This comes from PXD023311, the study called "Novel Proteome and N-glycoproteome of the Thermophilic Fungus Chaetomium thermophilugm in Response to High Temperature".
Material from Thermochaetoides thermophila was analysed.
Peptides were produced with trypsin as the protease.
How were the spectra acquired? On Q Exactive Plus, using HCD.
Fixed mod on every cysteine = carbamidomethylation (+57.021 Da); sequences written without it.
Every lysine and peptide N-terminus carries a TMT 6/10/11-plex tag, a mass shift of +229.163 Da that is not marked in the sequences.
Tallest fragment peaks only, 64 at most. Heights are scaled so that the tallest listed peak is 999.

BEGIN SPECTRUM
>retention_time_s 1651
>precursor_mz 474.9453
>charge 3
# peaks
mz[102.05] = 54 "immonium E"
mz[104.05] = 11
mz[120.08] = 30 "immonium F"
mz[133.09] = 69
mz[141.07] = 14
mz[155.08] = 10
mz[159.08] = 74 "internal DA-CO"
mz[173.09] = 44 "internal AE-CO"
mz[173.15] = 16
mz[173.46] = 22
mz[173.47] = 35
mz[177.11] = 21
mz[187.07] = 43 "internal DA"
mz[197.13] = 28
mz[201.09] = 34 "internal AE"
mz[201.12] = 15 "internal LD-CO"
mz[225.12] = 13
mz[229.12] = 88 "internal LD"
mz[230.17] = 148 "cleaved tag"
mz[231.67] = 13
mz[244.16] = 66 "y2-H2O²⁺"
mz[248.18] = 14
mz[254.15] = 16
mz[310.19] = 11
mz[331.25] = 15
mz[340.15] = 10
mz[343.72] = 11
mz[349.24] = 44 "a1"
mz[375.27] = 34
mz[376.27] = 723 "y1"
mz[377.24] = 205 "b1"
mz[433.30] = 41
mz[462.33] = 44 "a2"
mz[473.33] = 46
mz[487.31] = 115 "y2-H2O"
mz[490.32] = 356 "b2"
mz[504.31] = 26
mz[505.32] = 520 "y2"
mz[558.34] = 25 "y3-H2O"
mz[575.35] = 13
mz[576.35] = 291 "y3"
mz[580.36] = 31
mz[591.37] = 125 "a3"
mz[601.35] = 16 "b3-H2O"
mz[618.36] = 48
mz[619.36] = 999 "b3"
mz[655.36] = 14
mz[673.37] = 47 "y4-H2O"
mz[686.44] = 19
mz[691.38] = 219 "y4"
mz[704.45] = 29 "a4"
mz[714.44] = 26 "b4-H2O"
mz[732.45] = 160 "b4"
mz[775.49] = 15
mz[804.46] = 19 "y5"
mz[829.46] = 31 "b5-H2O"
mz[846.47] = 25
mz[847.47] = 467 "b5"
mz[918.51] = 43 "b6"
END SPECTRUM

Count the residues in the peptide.
It contains 8 residues.

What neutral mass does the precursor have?
1421.814 Da, which is the difference m/z − 1.00728 multiplied by 3.

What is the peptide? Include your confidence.
#1 FLELDAEK (99%)

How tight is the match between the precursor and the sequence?
Using the theoretical m/z of 474.9463, one obtains an error of -2.2 ppm.

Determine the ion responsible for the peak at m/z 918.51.
m/z 918.51 is due to b6, that is, the first 6 residues (FLELDA), charge 1+.